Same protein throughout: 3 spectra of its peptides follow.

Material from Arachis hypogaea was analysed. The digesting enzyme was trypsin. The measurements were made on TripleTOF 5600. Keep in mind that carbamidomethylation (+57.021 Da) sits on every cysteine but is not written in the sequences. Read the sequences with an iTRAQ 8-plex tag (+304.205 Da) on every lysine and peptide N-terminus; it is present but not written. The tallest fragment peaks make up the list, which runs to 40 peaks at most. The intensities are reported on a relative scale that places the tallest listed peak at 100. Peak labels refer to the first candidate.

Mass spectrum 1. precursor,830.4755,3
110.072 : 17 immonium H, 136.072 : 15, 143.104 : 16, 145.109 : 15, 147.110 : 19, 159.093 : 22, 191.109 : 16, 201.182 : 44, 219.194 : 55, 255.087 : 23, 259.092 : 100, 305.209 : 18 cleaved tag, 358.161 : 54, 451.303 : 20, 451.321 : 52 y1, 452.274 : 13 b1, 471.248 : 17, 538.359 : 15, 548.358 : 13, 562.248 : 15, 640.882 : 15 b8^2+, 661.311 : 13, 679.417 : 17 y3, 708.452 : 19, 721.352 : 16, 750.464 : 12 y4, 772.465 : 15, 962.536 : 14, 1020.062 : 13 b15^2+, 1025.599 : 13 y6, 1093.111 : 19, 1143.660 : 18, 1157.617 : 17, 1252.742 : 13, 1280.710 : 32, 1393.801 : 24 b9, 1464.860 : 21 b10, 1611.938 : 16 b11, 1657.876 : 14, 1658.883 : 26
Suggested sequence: FDRPPLLHLAFQALDK
Conf.: 99%

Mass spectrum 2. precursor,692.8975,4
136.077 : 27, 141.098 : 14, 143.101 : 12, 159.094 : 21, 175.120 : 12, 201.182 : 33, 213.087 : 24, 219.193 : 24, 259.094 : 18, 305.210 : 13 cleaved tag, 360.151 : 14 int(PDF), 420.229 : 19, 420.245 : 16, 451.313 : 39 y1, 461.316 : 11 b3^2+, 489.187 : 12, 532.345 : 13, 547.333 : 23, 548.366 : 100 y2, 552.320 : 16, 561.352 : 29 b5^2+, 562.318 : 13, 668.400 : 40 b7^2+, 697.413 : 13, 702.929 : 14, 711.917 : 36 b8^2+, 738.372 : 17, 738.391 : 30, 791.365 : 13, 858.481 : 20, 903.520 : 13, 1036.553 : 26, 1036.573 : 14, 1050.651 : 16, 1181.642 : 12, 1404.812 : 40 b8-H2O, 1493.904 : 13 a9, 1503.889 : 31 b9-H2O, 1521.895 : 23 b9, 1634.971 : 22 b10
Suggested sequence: KLAEAVDSVIVPDFQPK
Conf.: 90%

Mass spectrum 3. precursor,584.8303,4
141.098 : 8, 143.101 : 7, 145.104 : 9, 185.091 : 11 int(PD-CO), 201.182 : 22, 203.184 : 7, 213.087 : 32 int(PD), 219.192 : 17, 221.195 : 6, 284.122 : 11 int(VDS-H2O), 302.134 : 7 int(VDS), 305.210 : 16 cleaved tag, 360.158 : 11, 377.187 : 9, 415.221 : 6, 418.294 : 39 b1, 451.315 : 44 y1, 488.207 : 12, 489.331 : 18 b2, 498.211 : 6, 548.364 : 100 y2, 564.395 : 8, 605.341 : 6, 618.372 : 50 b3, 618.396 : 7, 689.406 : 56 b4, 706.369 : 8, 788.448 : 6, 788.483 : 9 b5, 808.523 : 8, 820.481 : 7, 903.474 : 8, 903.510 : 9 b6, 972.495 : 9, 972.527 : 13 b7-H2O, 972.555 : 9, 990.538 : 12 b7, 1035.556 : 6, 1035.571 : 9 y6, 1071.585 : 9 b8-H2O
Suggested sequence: LAEAVDSVIVPDFQPK
Conf.: 99%

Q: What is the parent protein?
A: E1 ubiquitin-activating enzyme (Ahy_A07g032472, A0A445C6Y4).

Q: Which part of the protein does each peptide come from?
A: FDRPPLLHLAFQALDK (456-471), KLAEAVDSVIVPDFQPK (920-936), LAEAVDSVIVPDFQPK (921-936).

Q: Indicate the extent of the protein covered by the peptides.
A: The peptides include 33 of the 1186 residues of the protein (3%).